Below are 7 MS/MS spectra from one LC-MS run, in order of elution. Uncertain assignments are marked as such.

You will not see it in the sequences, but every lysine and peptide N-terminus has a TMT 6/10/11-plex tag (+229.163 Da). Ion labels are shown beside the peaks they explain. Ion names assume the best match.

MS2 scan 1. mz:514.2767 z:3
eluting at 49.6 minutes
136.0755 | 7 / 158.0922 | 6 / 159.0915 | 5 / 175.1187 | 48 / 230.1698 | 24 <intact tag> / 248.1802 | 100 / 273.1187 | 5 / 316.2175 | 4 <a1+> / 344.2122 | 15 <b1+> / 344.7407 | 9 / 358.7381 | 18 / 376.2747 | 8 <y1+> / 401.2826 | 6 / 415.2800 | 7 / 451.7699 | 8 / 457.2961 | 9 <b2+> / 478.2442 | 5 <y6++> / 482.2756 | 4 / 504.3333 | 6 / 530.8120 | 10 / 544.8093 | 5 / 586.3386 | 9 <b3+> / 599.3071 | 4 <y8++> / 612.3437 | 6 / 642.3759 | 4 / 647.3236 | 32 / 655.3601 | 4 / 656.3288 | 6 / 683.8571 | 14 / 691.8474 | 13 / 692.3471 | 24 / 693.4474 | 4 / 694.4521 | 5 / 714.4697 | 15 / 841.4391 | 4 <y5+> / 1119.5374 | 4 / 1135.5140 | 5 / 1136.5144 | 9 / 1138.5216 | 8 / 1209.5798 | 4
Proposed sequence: NLENM[+15.9949]NFGK
Match confidence: tentative

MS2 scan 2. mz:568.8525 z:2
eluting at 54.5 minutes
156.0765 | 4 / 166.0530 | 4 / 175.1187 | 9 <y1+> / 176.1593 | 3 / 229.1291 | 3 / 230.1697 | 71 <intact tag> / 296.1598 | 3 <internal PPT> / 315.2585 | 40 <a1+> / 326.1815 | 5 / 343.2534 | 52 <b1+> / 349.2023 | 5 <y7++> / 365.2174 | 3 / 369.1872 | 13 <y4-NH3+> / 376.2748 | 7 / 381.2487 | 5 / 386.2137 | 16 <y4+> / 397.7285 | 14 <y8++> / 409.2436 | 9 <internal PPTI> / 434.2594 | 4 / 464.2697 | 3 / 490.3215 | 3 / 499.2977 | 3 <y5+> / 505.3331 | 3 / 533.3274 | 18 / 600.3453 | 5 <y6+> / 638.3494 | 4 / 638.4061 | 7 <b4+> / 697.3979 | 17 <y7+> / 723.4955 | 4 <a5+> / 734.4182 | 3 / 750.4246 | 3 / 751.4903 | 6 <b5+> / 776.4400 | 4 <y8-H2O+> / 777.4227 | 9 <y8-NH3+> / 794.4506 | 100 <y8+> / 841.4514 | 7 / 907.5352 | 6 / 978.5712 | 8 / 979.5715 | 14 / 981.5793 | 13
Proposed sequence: LPPTIPGGR
Match confidence: good
Mass error: -1.0 ppm

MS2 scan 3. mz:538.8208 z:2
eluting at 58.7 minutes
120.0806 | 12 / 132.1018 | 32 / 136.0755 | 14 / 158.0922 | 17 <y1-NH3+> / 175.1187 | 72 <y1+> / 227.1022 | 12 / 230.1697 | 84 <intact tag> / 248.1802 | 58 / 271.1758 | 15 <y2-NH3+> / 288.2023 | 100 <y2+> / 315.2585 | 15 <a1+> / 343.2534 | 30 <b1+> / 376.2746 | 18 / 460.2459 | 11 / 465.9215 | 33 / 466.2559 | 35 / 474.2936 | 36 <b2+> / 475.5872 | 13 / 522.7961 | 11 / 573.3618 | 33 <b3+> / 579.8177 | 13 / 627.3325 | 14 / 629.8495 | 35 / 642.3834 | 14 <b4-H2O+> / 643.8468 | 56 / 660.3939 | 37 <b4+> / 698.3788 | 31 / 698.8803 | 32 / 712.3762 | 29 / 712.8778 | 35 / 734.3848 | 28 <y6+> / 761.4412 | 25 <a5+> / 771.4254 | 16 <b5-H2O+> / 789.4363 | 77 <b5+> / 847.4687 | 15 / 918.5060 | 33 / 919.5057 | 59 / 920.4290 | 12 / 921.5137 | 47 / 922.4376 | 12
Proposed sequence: LMVSEIR
Match confidence: good
Mass error: +0.7 ppm

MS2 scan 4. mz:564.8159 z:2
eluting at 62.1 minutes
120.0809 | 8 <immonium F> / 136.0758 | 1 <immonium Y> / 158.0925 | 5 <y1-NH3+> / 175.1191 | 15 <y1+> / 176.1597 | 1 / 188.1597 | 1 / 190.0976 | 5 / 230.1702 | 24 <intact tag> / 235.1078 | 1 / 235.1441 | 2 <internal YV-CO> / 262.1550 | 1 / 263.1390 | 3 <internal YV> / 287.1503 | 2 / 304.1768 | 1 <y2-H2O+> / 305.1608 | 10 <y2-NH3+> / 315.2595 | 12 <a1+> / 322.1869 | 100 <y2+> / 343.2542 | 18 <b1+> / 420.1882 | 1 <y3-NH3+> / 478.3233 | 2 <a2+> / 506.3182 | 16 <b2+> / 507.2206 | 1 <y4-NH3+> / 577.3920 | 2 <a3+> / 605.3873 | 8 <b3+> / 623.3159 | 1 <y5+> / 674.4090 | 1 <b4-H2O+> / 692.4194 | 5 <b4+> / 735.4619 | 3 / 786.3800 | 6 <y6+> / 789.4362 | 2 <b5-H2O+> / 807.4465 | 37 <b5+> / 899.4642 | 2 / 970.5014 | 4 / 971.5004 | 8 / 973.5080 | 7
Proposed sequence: IYVSDFR
Match confidence: good
Mass error: -0.5 ppm

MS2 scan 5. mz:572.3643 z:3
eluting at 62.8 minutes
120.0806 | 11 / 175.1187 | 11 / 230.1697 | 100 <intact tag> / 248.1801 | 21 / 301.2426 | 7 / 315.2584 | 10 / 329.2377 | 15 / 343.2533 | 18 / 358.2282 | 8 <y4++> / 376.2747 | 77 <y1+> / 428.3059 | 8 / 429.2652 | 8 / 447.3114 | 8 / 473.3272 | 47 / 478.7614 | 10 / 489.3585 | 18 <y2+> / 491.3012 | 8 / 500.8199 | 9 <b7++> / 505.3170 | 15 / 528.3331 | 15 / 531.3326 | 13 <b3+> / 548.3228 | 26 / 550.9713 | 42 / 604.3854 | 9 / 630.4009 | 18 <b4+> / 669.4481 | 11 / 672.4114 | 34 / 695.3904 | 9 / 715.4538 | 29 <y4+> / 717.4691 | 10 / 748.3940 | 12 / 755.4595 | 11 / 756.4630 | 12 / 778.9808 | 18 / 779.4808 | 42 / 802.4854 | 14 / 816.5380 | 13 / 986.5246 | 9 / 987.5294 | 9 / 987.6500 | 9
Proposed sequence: TSIVITRPEIK
Match confidence: fair

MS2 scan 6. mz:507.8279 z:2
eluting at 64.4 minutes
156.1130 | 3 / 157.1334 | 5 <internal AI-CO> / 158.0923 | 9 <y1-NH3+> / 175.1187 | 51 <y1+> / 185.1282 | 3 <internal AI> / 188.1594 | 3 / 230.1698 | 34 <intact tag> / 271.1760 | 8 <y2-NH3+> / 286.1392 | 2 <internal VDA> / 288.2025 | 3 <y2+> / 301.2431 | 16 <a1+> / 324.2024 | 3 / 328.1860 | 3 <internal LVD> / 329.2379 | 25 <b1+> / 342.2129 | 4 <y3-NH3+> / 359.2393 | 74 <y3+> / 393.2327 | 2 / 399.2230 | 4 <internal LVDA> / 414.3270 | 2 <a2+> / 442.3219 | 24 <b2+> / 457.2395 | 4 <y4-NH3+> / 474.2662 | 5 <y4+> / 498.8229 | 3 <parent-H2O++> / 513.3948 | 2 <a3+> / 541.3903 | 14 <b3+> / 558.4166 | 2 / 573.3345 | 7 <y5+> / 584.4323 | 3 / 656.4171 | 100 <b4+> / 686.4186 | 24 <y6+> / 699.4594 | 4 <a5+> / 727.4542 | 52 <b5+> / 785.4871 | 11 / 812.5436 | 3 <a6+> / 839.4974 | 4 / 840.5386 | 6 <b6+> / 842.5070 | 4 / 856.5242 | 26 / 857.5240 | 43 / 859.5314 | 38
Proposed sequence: VLVDAIR
Match confidence: good
Mass error: -2.3 ppm

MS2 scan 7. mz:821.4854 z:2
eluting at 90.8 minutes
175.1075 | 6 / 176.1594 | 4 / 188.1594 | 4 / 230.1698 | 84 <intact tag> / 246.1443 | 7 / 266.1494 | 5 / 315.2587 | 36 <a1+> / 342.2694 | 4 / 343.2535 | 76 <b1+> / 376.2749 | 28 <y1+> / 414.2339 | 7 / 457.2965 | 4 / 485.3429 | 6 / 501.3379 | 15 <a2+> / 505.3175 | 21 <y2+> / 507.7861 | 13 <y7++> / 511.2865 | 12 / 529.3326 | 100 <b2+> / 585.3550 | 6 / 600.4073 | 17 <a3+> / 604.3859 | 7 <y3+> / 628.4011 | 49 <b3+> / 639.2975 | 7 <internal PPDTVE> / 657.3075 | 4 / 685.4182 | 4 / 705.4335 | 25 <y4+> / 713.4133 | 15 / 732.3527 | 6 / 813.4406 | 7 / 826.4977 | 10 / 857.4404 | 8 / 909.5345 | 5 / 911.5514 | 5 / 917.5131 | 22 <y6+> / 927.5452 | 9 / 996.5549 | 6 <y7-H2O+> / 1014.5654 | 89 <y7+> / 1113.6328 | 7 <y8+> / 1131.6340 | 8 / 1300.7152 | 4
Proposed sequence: IWVPPDTVEK
Match confidence: firm
Mass error: +1.2 ppm

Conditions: The sample comes from Drosophila melanogaster. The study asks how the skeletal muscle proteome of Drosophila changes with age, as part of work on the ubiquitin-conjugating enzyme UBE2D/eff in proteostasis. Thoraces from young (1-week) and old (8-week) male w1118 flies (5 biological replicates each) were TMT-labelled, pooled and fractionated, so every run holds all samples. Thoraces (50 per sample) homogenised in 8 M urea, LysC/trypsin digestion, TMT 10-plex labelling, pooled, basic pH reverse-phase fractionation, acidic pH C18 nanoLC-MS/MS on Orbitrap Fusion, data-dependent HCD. Conditions of this sample: run type: fraction series; strain: w1118; material: thorax (skeletal muscle), male; mixed conditions: age 1 week and 8 weeks; fraction: 1. Digestion of the proteins employed trypsin. Instrument = Orbitrap Fusion; fragmentation = HCD.